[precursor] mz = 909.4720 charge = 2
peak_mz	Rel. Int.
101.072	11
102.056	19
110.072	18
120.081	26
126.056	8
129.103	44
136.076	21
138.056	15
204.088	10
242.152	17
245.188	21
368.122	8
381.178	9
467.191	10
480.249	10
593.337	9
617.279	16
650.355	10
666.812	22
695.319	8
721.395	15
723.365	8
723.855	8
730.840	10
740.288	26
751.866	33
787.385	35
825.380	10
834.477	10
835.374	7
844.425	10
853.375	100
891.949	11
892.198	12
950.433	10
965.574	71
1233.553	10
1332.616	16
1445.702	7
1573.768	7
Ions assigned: b8 = 853.38 | y10 = 965.57 | b16++ = 787.39 | b15++ = 751.87 | b7 = 740.29 | b13++ = 666.81 | y2 = 245.19 | imm(E) = 102.06 | imm(H) = 110.07 | int. LGA = 242.15 | b12++ = 617.28 | b13 = 1332.62 | b12 = 1233.55 | b4 = 467.19 | a8 = 825.38 | b9 = 950.43 | int. PPEGV = 480.25 | int. PPEGVL = 593.34 | int. PPEG = 381.18 | b3 = 368.12 | b14 = 1445.70 | b16 = 1573.77
Putative IDs: {"DHDVGSELPPEGVLGALL": "99%"}
Monoisotopic mass: 1816.9207 Da; Mass error: +4.8 ppm; Share of listed intensity explained: 66%; Bond coverage: 10 of 17; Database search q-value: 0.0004; Species: Homo sapiens; Precursor neutral mass: 1816.929 Da

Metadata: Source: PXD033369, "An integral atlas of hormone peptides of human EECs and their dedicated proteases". Source species: Homo sapiens. Proteolytic digestion was not part of the sample preparation. For these measurements the instrument was Orbitrap Exploris 480.